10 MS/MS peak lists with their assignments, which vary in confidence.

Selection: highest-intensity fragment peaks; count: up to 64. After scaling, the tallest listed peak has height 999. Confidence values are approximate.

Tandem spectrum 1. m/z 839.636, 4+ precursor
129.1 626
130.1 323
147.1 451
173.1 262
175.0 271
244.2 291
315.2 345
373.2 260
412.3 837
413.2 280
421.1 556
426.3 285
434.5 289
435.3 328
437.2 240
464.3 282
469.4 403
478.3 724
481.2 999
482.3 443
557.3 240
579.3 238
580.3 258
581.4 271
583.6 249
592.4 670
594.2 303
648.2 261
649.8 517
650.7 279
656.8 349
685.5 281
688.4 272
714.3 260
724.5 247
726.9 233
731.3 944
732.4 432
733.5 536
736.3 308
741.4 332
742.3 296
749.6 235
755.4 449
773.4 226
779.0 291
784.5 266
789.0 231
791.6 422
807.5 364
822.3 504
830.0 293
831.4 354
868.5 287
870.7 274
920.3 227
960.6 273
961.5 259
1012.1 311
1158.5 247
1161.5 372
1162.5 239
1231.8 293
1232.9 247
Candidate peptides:
- RPFTNDHSLDEGM(ox)GLVHSNTATEHIPS(ph)PAK as its M+1 isotope	fairly high
Calculated monoisotopic mass: 3353.5136 Da
Matched intensity: 34%
Order taken from the database: R1-D6, L9-D10, M13-N19, T20-I25, P26-S27, P28-A29
Peak labels: 129.1 = a1 or y1-H2O | 147.1 = y1 | 315.2 = y3 | 373.2 = a3 | 478.3 = b8 2+ | 481.2 = y5-H3PO4 or y9-H3PO4 2+ | 579.3 = y5 | 592.4 = b10 2+ | 656.8 = b11 2+ | 685.5 = b12 2+ | 714.3 = b6-NH3 | 731.3 = b6 | 732.4 = b6 13C | 830.0 = y23 3+ | 868.5 = b7 | 1231.8 = y11 | 1232.9 = y11 13C

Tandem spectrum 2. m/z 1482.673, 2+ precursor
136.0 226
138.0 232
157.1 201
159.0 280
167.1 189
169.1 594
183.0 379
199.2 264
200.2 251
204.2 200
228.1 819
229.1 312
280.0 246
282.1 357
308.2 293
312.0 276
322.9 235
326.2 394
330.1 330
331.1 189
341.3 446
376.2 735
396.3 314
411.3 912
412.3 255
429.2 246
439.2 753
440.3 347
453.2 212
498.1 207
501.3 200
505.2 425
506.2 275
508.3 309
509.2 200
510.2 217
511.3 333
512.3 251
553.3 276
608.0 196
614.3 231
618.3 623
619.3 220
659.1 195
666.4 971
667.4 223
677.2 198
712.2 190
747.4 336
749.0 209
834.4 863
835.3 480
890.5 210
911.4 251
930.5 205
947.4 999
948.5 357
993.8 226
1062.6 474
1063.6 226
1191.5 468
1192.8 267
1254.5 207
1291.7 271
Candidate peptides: unknown

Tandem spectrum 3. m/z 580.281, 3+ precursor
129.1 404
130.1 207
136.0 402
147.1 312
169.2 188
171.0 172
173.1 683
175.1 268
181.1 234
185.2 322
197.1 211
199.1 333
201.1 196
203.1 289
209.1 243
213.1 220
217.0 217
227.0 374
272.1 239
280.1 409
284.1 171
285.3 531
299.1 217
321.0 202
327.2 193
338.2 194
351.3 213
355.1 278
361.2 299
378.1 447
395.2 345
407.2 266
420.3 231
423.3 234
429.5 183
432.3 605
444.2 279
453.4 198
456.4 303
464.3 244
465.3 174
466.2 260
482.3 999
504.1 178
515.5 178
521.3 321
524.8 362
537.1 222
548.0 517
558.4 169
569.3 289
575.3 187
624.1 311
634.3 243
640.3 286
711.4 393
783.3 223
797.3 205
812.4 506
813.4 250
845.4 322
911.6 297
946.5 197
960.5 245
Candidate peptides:
- (-nh3)-QSLT(ph)PTHVTAAHAVSR	fairly high
- (-nh3)-QS(ph)LTPTHVTAAHAVSR	very low
Calculated monoisotopic mass: 1737.8199 Da
Matched intensity: 38%
Order taken from the database: Q1-S2, L3-T4, V14-S15
Peak labels, assuming the first: 171.0 = a2 | 175.1 = y1 | 181.1 = b2-H2O or y3 2+ | 199.1 = b2 | 284.1 = a3 | 285.3 = y5 2+ | 361.2 = y3 | 395.2 = b4-H3PO4 | 407.2 = y8 2+ | 432.3 = y4 | 456.4 = y9 2+ | 464.3 = b8 2+ | 524.8 = y10 2+ | 548.0 = p-H3PO4 3+ | 569.3 = y5 | 575.3 = y11 2+ | 624.1 = y12 2+ | 640.3 = y6 | 711.4 = y7 | 812.4 = y8 | 813.4 = y8 13C | 911.6 = y9

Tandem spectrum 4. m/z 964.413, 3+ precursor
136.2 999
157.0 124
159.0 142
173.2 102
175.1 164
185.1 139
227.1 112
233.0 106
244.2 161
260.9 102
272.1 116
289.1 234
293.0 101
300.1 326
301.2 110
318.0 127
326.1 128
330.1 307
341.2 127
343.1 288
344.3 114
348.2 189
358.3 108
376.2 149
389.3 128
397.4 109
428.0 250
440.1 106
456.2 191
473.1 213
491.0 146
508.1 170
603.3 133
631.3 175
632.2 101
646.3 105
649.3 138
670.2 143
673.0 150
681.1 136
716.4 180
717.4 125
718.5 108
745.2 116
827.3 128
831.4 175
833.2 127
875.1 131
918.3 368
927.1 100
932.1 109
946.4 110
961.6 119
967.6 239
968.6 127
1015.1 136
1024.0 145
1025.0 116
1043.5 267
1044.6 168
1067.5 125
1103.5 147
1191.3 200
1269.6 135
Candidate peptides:
- (ac)-MDSDASLVS(ph)SRPSS(ph)PEPDDLFLPAR	very low
- (ac)-MDSDASLVSSRPS(ph)S(ph)PEPDDLFLPAR	very low
- (ac)-MDSDASLVSS(ph)RPSS(ph)PEPDDLFLPAR	very low
- (ac)-MDSDAS(ph)LVSSRPSS(ph)PEPDDLFLPAR	very low
Peak labels, assuming the first: 175.1 = y1 | 289.1 = b2 | 326.1 = y3-NH3 | 343.1 = y3 | 376.2 = b3 | 456.2 = y4 | 473.1 = b4-H2O | 491.0 = b4 | 603.3 = y5 | 649.3 = b6 | 716.4 = y6 | 831.4 = y7 | 946.4 = y8 | 1043.5 = y9 | 1044.6 = y9 13C | 1269.6 = y11

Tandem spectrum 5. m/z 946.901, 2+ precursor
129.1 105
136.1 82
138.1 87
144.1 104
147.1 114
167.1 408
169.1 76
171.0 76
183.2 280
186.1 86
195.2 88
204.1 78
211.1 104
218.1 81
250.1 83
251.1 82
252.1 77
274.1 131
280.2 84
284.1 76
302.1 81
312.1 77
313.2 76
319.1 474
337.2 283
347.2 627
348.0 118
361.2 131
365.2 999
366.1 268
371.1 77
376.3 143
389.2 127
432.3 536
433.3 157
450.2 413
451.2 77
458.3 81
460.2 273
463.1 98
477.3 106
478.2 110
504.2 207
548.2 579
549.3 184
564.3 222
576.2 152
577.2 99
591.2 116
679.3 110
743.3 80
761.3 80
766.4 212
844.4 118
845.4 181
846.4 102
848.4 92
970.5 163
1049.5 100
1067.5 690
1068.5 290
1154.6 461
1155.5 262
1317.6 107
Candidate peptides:
- (-h2o)-ESS(ph)PLYSPGFSDSTSAAK	medium
- (-h2o)-ES(ph)SPLYSPGFSDSTSAAK	very low
Peak labels, assuming the first: 129.1 = y1-H2O | 136.1 = immonium Y | 147.1 = y1 | 171.0 = a2 | 218.1 = y2 | 365.2 = b4-H3PO4 | 366.1 = b3 | 376.3 = y4 | 463.1 = b4 | 477.3 = y5 | 478.2 = b5-H3PO4 | 548.2 = a5 | 564.3 = y6 | 576.2 = b5 | 679.3 = y7 | 766.4 = y8 | 970.5 = y10 | 1067.5 = y11 | 1068.5 = y11 13C | 1154.6 = y12 | 1155.5 = y12 13C | 1317.6 = y13

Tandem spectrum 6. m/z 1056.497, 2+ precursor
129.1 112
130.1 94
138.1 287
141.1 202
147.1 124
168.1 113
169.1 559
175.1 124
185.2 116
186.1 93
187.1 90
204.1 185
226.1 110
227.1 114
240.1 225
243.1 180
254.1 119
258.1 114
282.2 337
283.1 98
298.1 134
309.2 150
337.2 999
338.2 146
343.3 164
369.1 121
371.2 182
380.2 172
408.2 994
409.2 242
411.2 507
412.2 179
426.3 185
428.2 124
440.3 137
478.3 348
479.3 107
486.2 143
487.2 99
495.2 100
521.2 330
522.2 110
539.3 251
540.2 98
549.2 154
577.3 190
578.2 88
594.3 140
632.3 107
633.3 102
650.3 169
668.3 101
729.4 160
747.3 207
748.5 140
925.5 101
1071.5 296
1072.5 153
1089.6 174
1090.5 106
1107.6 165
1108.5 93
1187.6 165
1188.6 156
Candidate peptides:
- (pyro)-QQPALEQFPEAAAHST(ph)PVK	fairly high
- (pyro)-QQPALEQFPEAAAHS(ph)TPVK	very low
Calculated monoisotopic mass: 2110.9725 Da
Matched intensity: 40%
Order taken from the database: Q1-Q2, E6-F8, E10-T16, P17-V18
Peak labels, assuming the first: 129.1 = y1-H2O | 147.1 = y1 | 240.1 = b2 | 309.2 = a3 | 337.2 = b3 | 343.3 = y3 | 380.2 = a4 | 408.2 = b4 | 409.2 = b4 13C | 426.3 = y4-H3PO4 | 521.2 = b5 | 522.2 = b5 13C | 594.3 = y5-NH3 or y11 2+ | 632.3 = b6-H2O | 650.3 = b6 or y6-H3PO4 | 925.5 = b8 | 1089.6 = y11-H3PO4 | 1090.5 = y10 | 1187.6 = y11 | 1188.6 = y11 13C

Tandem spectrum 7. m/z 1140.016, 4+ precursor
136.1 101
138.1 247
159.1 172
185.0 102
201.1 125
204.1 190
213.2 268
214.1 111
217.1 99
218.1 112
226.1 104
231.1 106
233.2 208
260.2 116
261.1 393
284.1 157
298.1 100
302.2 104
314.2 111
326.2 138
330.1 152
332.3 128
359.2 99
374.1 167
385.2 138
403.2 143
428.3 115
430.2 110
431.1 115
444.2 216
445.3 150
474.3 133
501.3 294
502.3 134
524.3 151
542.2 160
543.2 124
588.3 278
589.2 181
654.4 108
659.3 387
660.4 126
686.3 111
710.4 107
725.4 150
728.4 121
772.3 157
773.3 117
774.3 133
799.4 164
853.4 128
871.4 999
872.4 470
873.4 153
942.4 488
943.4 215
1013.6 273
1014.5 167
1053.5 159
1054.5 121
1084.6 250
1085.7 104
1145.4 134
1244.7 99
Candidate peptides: no reliable match

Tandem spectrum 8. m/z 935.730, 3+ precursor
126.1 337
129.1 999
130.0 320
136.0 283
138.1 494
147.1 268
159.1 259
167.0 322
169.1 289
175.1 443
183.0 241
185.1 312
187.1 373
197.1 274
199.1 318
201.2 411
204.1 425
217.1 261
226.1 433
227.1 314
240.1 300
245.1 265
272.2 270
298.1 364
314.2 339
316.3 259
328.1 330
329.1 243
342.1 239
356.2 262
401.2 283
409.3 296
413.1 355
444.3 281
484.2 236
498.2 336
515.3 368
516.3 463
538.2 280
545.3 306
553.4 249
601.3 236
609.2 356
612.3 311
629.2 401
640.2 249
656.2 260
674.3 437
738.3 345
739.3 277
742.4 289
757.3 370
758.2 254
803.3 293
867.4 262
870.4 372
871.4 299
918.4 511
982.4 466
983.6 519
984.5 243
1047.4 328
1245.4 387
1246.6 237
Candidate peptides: no reliable match

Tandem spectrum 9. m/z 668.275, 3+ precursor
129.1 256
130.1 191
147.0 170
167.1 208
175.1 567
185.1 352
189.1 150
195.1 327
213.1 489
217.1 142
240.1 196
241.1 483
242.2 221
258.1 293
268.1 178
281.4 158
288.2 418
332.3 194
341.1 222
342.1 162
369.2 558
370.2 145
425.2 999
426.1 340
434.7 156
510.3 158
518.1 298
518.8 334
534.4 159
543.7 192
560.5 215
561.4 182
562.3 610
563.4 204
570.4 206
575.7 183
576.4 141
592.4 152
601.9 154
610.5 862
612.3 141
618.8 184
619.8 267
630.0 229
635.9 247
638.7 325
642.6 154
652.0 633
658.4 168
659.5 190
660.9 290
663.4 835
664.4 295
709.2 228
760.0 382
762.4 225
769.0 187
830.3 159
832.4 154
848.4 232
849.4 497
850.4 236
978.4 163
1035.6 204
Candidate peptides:
- (-h2o)-EEQTDTS(ph)DGESVTHHIR	medium
- (-h2o)-EEQTDT(ph)SDGESVTHHIR	very low
Peak labels, assuming the first: 175.1 = y1 | 213.1 = a2 | 241.1 = b2 | 288.2 = y2 | 332.3 = y5 2+ | 341.1 = a3 | 369.2 = b3 | 370.2 = b3 13C | 425.2 = y3 | 426.1 = y3 13C | 518.1 = y9 2+ | 562.3 = y4 | 563.4 = y4 13C | 575.7 = y10 2+ | 610.5 = y11-H3PO4 2+ or b16 3+ | 612.3 = b11-H2O 2+ | 635.9 = p-H3PO4 3+ | 659.5 = y11 2+ | 660.9 = y12-H3PO4 2+ | 663.4 = y5 | 664.4 = y5 13C | 762.4 = y6 | 769.0 = y14-H3PO4 2+ | 849.4 = y7 | 850.4 = y7 13C | 978.4 = y8 | 1035.6 = y9

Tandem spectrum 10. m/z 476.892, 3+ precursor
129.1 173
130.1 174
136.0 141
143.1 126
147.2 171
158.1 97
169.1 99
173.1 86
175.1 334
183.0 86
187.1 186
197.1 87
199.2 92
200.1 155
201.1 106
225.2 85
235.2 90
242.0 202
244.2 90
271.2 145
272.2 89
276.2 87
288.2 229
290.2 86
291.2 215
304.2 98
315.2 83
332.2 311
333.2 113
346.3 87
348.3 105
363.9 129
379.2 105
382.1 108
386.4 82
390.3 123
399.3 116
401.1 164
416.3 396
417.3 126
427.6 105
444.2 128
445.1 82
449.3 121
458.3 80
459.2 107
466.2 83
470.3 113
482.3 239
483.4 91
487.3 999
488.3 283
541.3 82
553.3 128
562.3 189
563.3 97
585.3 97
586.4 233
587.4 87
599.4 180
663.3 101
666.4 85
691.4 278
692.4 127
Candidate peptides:
- C(cam)T(ph)VC(cam)AK(ac)VAQLR as its M+1 isotope	fairly high
- (ac)-C(cam)T(ph)VC(cam)AKVAQLR as its M+1 isotope	very low
Calculated monoisotopic mass: 1426.6462 Da
Matched intensity: 34%
Order taken from the database: C1-K6
Peak labels, assuming the first: 175.1 = y1 | 244.2 = b2-H3PO4 or y4 2+ | 271.2 = y2-NH3 | 288.2 = y2 | 399.3 = y3-NH3 | 416.3 = y3 | 417.3 = y3 13C | 444.2 = p-H3PO4 3+ | 470.3 = y4-NH3 | 487.3 = y4 | 488.3 = y4 13C | 586.4 = y5 | 587.4 = y5 13C

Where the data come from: The sample originates from Mus musculus. Which instrument? Orbitrap Fusion Lumos. The fragment scans are low resolution (about ±0.5 m/z).